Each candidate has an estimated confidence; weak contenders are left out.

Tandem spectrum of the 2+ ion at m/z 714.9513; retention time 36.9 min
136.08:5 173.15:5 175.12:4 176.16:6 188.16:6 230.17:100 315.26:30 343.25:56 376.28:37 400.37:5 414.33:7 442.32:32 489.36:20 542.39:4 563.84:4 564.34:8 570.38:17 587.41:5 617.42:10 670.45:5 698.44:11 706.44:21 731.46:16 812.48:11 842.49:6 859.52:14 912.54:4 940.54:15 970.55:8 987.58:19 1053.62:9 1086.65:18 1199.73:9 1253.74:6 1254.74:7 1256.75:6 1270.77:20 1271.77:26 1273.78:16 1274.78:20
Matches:
  [+229.1629]-LVQQNQLK[+229.1629] [99%]
Formula: C58[13C]8H115N15[15N]2O17
Theoretical neutral mass: 1427.8866 Da
Matched intensity: 74%
Cleavages seen: 7 of 7
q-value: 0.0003
Protein's organism: Rattus norvegicus
Observed mass: 1427.888 Da
Residues the ladder does not order: none
Interpreted peaks: 230.17 whole tag | 343.25 b1 | 376.28 y1 | 442.32 b2 | 315.26 a1 | 706.44 parent-NH3²⁺ | 489.36 y2 | 987.58 y6 | 1086.65 y7 | 570.38 b3 | 731.46 y4 | 940.54 b6 | 859.52 y5 | 812.48 b5 | 698.44 b4 | 617.42 y3 | 1053.62 b7 | 970.55 y6-NH3 | 414.33 a2 | 842.49 y5-NH3 | 670.45 a4 | 912.54 a6 | 542.39 a3

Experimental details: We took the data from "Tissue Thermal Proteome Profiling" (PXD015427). This sample is of Rattus norvegicus origin. Proteins were proteolysed with trypsin. The instrument in this experiment was Q Exactive; ions were fragmented by HCD.